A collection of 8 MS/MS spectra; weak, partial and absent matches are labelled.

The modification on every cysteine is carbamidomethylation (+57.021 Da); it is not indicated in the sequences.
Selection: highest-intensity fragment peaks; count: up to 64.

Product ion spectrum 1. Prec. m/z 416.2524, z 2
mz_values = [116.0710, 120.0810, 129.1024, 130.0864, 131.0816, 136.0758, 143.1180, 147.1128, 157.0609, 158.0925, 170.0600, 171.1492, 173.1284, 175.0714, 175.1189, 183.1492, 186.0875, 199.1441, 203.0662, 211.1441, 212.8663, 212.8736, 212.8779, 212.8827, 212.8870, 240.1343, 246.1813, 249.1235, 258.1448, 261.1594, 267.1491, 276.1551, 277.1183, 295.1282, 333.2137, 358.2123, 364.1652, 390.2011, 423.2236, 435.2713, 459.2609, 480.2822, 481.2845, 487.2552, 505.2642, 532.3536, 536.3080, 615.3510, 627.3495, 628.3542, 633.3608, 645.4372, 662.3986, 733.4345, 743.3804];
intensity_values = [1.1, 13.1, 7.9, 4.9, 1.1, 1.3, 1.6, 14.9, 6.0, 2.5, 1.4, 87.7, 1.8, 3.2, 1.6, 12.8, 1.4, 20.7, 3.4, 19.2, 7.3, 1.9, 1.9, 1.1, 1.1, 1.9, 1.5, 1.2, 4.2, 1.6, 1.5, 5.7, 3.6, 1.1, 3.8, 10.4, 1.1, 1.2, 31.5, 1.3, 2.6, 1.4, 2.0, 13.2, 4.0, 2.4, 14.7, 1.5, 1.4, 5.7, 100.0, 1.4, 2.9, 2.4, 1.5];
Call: VVPLFEK
Confidence: 0.85
Chemical formula: C41H66N8O10
Precursor error: +0.1 ppm
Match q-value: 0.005
Fragment assignments: 120.0810 (imm. F), 129.1024 (y1-18), 130.0864 (y1-17), 147.1128 (y1), 171.1492 (a2), 183.1492 (internal PL-28), 199.1441 (b2), 211.1441 (internal PL), 249.1235 (internal FE-28), 258.1448 (y2-18), 261.1594 (internal LF), 276.1551 (y2), 277.1183 (internal FE), 358.2123 (internal PLF), 390.2011 (internal LFE), 423.2236 (y3), 487.2552 (internal PLFE), 536.3080 (y4), 615.3510 (y5-18), 633.3608 (y5)

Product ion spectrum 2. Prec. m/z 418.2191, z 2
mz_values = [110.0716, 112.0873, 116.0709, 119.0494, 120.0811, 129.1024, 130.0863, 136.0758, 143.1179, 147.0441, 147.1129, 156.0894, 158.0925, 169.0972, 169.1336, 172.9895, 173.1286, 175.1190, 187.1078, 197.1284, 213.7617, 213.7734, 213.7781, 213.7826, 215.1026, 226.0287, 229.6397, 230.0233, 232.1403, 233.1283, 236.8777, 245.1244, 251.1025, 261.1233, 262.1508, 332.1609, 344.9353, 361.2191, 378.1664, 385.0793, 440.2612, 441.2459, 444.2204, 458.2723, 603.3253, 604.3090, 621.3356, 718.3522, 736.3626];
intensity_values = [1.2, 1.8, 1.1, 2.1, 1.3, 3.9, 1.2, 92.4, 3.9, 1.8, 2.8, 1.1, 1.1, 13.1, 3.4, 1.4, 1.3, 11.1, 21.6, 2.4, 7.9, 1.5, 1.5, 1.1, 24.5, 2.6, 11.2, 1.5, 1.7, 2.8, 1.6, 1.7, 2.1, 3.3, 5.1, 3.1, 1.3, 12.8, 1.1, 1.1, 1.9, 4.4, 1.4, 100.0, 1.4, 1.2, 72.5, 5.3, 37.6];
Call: VDYPVSR
Confidence: 0.98
Chemical formula: C37H58N10O12
Precursor error: +0.1 ppm
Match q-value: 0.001
Fragment assignments: 112.0873 (imm. R-17), 136.0758 (imm. Y), 158.0925 (y1-17), 169.1336 (internal PV-28), 175.1190 (y1), 187.1078 (a2), 197.1284 (internal PV), 215.1026 (b2), 229.6397 (y4^2), 233.1283 (internal YP-28), 245.1244 (y2-17), 261.1233 (internal YP), 262.1508 (y2), 361.2191 (y3), 378.1664 (b3), 440.2612 (y4-18), 441.2459 (y4-17), 458.2723 (y4), 603.3253 (y5-18), 604.3090 (y5-17), 621.3356 (y5), 718.3522 (y6-18), 736.3626 (y6)

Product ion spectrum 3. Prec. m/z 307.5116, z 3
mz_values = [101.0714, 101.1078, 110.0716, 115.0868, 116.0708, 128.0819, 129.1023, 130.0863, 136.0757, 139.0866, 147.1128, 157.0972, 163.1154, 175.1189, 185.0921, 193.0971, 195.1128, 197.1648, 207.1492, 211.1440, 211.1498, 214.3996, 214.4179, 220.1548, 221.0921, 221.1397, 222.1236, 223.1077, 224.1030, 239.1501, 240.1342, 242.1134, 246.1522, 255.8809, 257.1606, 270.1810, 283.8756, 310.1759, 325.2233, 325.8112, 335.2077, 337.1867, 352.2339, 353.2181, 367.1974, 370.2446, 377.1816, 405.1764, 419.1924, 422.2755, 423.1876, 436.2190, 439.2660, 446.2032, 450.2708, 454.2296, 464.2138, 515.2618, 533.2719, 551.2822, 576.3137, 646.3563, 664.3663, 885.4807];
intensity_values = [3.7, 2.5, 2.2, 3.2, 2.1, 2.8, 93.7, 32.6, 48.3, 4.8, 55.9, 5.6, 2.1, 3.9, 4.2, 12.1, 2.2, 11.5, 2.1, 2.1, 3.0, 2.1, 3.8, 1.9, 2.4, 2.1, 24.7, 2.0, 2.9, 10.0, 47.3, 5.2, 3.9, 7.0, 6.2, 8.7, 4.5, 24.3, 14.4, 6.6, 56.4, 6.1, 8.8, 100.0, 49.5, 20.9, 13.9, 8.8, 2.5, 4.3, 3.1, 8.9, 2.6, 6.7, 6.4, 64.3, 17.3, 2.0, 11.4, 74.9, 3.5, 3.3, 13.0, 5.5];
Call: QKLPSGYK
Confidence: 0.99
Chemical formula: C42H69N11O12
Precursor error: +0.3 ppm
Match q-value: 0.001
Fragment assignments: 101.0714 (a1), 101.1078 (imm. K), 129.1023 (y1-18), 130.0863 (y1-17), 136.0757 (imm. Y), 147.1128 (y1), 157.0972 (internal PS-28), 185.0921 (internal PS), 193.0971 (internal GY-28), 211.1440 (internal LP), 221.0921 (internal GY), 224.1030 (internal PSG-18), 239.1501 (b2-18), 240.1342 (b2-17), 242.1134 (internal PSG), 257.1606 (b2), 310.1759 (y2), 352.2339 (b3-18), 353.2181 (b3-17), 367.1974 (y3), 370.2446 (b3), 405.1764 (internal PSGY), 436.2190 (y4-18), 450.2708 (b4-17), 454.2296 (y4), 533.2719 (y5-18), 551.2822 (y5), 646.3563 (y6-18), 664.3663 (y6)

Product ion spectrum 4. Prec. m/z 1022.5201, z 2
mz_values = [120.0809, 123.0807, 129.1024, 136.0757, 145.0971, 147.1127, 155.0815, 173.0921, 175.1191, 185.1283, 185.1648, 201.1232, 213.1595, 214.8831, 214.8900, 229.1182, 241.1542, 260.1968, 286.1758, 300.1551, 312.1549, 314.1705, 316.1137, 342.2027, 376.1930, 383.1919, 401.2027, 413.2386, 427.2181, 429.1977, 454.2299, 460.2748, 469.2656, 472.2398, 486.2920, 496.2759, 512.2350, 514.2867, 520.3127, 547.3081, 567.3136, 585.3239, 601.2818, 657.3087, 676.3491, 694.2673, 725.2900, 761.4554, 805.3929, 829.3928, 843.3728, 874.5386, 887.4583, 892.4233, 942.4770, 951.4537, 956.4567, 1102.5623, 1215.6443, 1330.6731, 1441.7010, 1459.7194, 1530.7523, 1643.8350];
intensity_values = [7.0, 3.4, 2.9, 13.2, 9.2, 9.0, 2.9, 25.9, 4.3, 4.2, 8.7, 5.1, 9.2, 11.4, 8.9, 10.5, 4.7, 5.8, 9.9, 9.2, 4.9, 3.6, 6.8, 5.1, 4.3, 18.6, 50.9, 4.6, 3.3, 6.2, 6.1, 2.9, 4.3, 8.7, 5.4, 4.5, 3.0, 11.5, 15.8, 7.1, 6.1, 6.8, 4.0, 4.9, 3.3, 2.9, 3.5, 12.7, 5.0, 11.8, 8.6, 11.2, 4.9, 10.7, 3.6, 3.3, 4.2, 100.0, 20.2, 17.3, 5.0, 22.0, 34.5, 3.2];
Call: TALDIAEDLPLSEESAEIK
Confidence: 0.99
Chemical formula: C88H146N20O35
Precursor error: -0.1 ppm
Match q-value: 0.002
Fragment assignments: 129.1024 (y1-18), 145.0971 (a2), 147.1127 (y1), 155.0815 (b2-18), 173.0921 (b2), 185.1283 (internal AL), 201.1232 (internal LS), 229.1182 (internal LD), 260.1968 (y2), 286.1758 (b3), 300.1551 (internal ALD), 314.1705 (internal IAE), 316.1137 (internal AED), 342.2027 (internal LDI), 383.1919 (b4-18), 401.2027 (b4), 413.2386 (internal ALDI), 427.2181 (internal PLSE), 429.1977 (internal DIAE), 460.2748 (y4), 486.2920 (a5), 496.2759 (b5-18), 514.2867 (b5), 547.3081 (y5), 567.3136 (b6-18), 585.3239 (b6), 676.3491 (y6), 805.3929 (y7), 829.3928 (b8), 892.4233 (y8), 942.4770 (b9), 1102.5623 (y10), 1215.6443 (y11), 1330.6731 (y12), 1441.7010 (y13-18), 1459.7194 (y13), 1530.7523 (y14), 1643.8350 (y15)

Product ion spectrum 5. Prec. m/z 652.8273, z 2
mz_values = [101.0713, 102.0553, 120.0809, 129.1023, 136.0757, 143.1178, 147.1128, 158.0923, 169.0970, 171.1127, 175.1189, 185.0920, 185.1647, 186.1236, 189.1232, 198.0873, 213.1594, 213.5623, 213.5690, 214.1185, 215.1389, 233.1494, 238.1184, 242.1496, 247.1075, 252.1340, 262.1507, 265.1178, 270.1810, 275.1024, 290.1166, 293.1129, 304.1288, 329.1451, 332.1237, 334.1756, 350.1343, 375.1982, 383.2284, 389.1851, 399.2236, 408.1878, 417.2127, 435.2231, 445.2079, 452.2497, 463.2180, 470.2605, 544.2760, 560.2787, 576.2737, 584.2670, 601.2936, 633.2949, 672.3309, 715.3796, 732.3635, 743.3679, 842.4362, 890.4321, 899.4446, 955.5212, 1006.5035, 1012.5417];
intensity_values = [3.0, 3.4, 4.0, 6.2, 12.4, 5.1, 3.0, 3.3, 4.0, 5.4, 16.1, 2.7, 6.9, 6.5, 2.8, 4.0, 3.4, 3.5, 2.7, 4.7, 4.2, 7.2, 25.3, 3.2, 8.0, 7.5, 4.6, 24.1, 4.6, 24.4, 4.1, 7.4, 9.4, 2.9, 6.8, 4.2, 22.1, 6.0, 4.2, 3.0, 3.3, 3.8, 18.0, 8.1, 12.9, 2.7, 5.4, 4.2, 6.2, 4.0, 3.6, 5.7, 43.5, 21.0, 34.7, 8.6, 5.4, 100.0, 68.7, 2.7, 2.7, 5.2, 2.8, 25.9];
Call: not identified

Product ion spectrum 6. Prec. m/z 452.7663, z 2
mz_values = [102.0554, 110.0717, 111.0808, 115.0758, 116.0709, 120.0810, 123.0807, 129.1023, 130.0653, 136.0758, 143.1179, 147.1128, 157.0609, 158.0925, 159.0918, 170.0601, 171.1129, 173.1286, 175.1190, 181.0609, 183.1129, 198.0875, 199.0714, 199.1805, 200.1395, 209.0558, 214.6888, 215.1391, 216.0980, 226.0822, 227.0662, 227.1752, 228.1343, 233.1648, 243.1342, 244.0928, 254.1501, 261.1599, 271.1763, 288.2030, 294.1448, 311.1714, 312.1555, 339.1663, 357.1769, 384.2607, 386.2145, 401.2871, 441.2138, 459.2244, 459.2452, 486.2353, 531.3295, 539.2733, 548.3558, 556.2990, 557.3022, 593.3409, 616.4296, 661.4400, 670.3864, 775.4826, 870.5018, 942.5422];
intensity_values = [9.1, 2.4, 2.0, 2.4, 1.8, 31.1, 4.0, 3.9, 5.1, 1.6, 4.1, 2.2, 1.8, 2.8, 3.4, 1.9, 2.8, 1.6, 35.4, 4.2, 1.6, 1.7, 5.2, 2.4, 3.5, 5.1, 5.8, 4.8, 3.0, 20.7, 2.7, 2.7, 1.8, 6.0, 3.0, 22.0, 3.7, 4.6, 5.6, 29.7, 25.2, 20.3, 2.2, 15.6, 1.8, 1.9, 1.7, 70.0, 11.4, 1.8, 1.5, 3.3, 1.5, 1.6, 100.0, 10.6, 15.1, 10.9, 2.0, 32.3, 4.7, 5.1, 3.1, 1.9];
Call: ENIFLLR
Confidence: 0.95
Chemical formula: C42H69N11O11
Precursor error: +0.3 ppm
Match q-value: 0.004
Fragment assignments: 102.0554 (a1), 120.0810 (imm. F), 158.0925 (y1-17), 175.1190 (y1), 199.1805 (internal LL-28), 200.1395 (internal NI-28), 216.0980 (a2), 226.0822 (b2-18), 227.0662 (b2-17), 227.1752 (internal LL), 228.1343 (internal NI), 233.1648 (internal IF-28), 244.0928 (b2), 261.1599 (internal IF), 271.1763 (y2-17), 288.2030 (y2), 339.1663 (b3-18), 357.1769 (b3), 384.2607 (y3-17), 401.2871 (y3), 486.2353 (b4-18), 531.3295 (y4-17), 548.3558 (y4), 661.4400 (y5), 775.4826 (y6)

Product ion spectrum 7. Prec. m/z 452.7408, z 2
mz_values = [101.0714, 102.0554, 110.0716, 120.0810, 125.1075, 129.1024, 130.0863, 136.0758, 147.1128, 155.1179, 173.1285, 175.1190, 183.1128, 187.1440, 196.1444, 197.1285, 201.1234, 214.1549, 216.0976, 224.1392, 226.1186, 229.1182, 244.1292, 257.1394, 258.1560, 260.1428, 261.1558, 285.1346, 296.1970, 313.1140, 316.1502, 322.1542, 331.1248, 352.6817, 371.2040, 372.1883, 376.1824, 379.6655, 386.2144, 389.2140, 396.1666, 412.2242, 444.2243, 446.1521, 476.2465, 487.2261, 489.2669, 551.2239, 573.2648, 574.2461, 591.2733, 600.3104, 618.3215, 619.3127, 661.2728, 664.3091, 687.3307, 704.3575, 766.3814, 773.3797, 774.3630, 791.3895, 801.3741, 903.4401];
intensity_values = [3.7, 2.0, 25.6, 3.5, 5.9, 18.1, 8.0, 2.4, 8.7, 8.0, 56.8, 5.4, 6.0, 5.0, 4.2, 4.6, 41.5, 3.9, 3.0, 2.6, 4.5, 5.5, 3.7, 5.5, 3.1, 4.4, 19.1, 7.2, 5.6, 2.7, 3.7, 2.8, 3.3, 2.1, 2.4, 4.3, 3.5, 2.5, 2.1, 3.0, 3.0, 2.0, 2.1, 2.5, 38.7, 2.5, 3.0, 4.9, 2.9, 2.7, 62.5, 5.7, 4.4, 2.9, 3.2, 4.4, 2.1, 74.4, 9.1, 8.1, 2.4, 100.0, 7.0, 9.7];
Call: LSLDSQNK
Confidence: 0.99
Chemical formula: C37H65N11O15
Precursor error: +1.0 ppm
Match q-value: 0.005
Fragment assignments: 101.0714 (imm. Q), 129.1024 (y1-18), 130.0863 (y1-17), 147.1128 (y1), 173.1285 (a2), 183.1128 (b2-18), 201.1234 (b2), 216.0976 (internal SQ), 229.1182 (internal LD), 244.1292 (y2-17), 261.1558 (y2), 296.1970 (b3-18), 313.1140 (internal DSQ-18), 316.1502 (internal SLD), 331.1248 (internal DSQ), 352.6817 (y6^2), 371.2040 (y3-18), 372.1883 (y3-17), 389.2140 (y3), 444.2243 (precursor-17^2), 476.2465 (y4), 573.2648 (y5-18), 574.2461 (y5-17), 591.2733 (y5), 687.3307 (y6-17), 704.3575 (y6), 773.3797 (y7-18), 774.3630 (y7-17), 791.3895 (y7)

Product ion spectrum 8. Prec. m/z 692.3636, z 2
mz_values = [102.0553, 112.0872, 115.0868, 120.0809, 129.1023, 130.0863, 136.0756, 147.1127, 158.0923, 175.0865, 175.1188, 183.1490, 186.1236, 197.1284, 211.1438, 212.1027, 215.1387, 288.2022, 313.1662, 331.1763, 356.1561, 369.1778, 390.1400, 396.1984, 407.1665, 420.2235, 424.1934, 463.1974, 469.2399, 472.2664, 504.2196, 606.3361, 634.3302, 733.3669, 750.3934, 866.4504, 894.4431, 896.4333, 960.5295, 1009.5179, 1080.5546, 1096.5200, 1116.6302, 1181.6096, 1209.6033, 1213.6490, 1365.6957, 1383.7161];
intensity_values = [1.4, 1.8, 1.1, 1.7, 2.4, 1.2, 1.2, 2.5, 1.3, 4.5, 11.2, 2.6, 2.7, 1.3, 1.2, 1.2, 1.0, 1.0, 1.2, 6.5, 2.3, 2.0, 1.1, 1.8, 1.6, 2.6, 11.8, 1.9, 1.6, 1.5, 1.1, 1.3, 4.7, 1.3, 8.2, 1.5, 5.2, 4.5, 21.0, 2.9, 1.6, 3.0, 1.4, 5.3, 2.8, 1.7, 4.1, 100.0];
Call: unidentified

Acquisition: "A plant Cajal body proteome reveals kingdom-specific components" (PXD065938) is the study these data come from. The sample was taken from Nicotiana benthamiana. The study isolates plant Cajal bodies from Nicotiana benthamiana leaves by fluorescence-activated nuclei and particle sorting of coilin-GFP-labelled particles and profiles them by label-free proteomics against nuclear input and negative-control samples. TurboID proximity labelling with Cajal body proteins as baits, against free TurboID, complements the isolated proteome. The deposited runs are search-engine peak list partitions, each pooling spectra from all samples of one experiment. Protease used: trypsin. Charge deconvolution was applied to those fragments whose charge was readable.